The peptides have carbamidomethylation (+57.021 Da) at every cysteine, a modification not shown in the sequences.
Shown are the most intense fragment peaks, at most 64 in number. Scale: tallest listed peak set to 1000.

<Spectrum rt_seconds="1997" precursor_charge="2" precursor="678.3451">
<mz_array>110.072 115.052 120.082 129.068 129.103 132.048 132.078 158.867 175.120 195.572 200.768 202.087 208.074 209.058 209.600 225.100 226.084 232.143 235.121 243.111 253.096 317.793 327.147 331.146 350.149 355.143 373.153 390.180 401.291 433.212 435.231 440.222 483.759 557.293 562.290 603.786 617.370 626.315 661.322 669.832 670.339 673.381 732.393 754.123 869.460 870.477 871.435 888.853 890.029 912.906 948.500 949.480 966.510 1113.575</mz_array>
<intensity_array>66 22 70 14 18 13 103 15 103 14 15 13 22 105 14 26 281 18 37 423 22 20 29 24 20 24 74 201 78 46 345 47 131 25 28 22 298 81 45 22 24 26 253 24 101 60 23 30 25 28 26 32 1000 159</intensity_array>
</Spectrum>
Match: NQFPHDSEIIR (firm, 99%)
Elemental formula: C59H90N18O19
Precursor mass error: +9.3 ppm
Order not shown by the fragments: N1-Q2, S7-E8
Peak labels:
175.120	y_1
401.291	y_3
617.370	y_5
732.393	y_6
869.460	y_7
435.231	y_7^2+
966.510	y_8
483.759	y_8^2+
1113.575	y_9
557.293	y_9^2+
243.111	b_2
390.180	b_3
948.500	y_8-H2O
949.480	y_8-NH3
225.100	b_2-H2O
226.084	b_2-NH3
373.153	b_3-NH3
669.832	prec-NH3^2+
235.121	int(PH)
253.096	int(HD)
350.149	int(PHD)
110.072	immonium H
120.082	immonium F
670.339	prec-NH3^2+ 13C

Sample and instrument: The sample was obtained from Homo sapiens. Peptides were produced with trypsin as the protease. Fragmented by HCD.